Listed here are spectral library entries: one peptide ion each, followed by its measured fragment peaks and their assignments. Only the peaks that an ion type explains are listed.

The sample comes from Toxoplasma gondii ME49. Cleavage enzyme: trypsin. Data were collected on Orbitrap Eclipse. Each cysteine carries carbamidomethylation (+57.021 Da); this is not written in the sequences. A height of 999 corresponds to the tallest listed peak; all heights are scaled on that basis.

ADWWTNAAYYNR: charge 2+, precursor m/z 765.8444
972.456 999 (y8)
159.091 845 (immonium W)
871.404 551 (y7)
1158.534 507 (y9)
686.330 305 (y5)
757.362 264 (y6)
615.293 263 (y4)
175.120 116 (y1)
Reliability: secure

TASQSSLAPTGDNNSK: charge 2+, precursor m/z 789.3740
832.380 999 (y8)
903.417 455 (y9)
216.098 187 (internal-SQ)
173.092 171 (b2)
462.231 131 (y4)
1103.534 110 (y11)
145.097 107 (a2)
1190.561 106 (y12)
1016.497 90 (y10)
634.280 85 (y6)
303.130 73 (internal-SQS)
814.365 63 (y8-H2O)
370.175 61 (b4-H2O)
657.322 61 (b7-H2O)
728.353 57 (b8-H2O)
101.071 47 (immonium Q)
388.184 47 (b4)
260.125 46 (b3)
242.114 44 (b3-H2O)
475.218 41 (b5)
544.239 40 (b6-H2O)
198.088 39 (internal-SQ-H2O)
285.120 39 (internal-SQS-H2O)
577.260 37 (y5)
234.146 37 (y2)
Reliability: secure

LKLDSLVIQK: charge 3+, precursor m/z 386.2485
86.096 999 (immonium L/I)
258.145 725 (y2-NH3)
129.102 691 (y1-H2O)
257.162 430 (y2-H2O)
84.080 386 (immonium K-NH3)
388.256 385 (y3)
275.172 374 (y2)
487.326 334 (y4)
242.150 287 (internal-IQ)
201.123 270 (internal-SL)
185.165 228 (internal-LV-CO)
147.113 210 (y1)
557.331 206 (b5)
130.086 184 (y1-NH3)
229.118 174 (internal-LD)
298.141 139 (internal-LDS-H2O)
101.071 126 (immonium Q)
242.187 114 (b2)
444.245 110 (internal-KLDS)
316.151 110 (internal-LDS)
213.160 103 (internal-LV)
670.418 90 (b6)
Reliability: secure

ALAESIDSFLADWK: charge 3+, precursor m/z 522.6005
120.081 999 (immonium F)
333.192 977 (y2)
519.256 896 (y4)
632.340 762 (y5)
157.133 669 (a2)
185.129 432 (b2)
448.219 278 (y3)
159.091 267 (immonium W)
981.462 246 (y8)
201.087 228 (internal-AE)
173.128 176 (internal-SI-CO)
866.437 172 (y7)
779.407 170 (y6)
288.119 161 (internal-AES)
270.108 160 (internal-AES-H2O)
173.092 148 (internal-AE-CO)
147.113 146 (y1)
300.156 144 (internal-LAD)
472.243 136 (b5)
256.166 102 (b3)
1181.575 87 (y10)
769.373 81 (b8-H2O)
700.350 81 (b7)
130.086 80 (y1-NH3)
454.229 76 (b5-H2O)
963.455 69 (y8-H2O)
385.208 69 (b4)
787.381 68 (b8)
567.314 68 (b6-H2O)
129.102 67 (y1-H2O)
201.123 66 (internal-SI)
Reliability: secure